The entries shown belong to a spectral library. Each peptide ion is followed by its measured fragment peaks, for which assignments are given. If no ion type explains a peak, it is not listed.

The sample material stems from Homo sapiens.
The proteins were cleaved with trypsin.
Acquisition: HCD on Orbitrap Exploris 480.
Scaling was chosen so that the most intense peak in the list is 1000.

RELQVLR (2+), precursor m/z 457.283
157.109  96 "y1-H2O";
158.093  148 "y1-NH3";
175.119  1000 "y1";
269.126  81 "b2-NH3";
271.177  145 "y2-NH3";
286.152  207 "b2";
288.204  70 "y2";
448.769  346 "prec-NH3^2+";
527.296  112 "b4";
598.371  66 "a5";
626.364  163 "b5";
628.417  100 "y5";
711.454  121 "a6";
739.444  73 "b6";
757.459  142 "y6"
Chance of being right: 0.99

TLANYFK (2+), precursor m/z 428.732
120.081  235 "imm. F";
129.102  211 "y1-H2O";
130.086  55 "y1-NH3";
136.075  162 "imm. Y";
147.113  115 "y1";
187.144  1000 "a2";
215.139  125 "b2";
276.171  45 "y2-H2O";
294.181  162 "y2";
299.171  28 "int LAN";
349.149  203 "int ANY";
425.180  25 "int NYF";
457.241  86 "y3";
571.288  60 "y4";
642.323  365 "y5";
755.407  75 "y6"
Chance of being right: 0.99

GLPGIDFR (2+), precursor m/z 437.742
120.081  393 "imm. F";
127.087  79 "int PG-CO";
143.118  592 "a2";
155.082  281 "int PG";
157.109  14 "y1-H2O";
158.093  41 "y1-NH3";
171.113  85 "b2";
175.119  201 "y1";
183.149  62 "int LP-CO";
211.144  26 "int LP";
235.109  16 "int DF-CO";
240.171  29 "a3";
263.103  14 "int DF";
268.166  52 "b3";
286.142  14 "int GID";
305.161  50 "y2-NH3";
322.187  1000 "y2";
325.187  34 "b4";
352.690  596 "y6^2+";
383.192  203 "int PGID";
420.187  31 "y3-NH3";
550.297  158 "y4";
590.292  19 "y5-NH3";
607.318  923 "y5";
687.347  39 "y6-NH3";
704.371  453 "y6"
Chance of being right: 0.98